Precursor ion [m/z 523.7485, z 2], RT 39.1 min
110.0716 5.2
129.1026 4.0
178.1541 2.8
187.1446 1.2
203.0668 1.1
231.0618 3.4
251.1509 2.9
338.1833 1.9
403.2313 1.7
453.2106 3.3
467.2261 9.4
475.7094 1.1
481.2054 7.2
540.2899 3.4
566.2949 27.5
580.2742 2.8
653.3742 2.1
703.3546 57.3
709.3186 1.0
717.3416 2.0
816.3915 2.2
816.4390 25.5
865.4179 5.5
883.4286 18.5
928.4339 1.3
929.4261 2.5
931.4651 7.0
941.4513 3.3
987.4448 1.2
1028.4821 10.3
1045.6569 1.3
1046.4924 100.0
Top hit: DDLHVERY [almost certain, 99%]
Molecular formula: C45H67N13O16 | Precursor error: -0.4 ppm | Explained intensity: 82% | Species: Homo sapiens | Precursor neutral mass: 1045.482 Da
Annotation:
m/z 338.1833: y2
m/z 467.2261: y3
m/z 566.2949: y4
m/z 703.3546: y5
m/z 816.4390: y6
m/z 931.4651: y7
m/z 231.0618: b2
m/z 481.2054: b4
m/z 580.2742: b5
m/z 709.3186: b6
m/z 865.4179: b7
m/z 203.0668: a2
m/z 453.2106: a4
m/z 1046.4924: precursor
m/z 251.1509: internal LH
m/z 110.0716: Imm-H

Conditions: Sample from Homo sapiens. Experimental condition: strain: HCT116; material: colon cancer cells. The peptides were not produced by a protease digestion step. For these measurements the instrument was Orbitrap Fusion Lumos.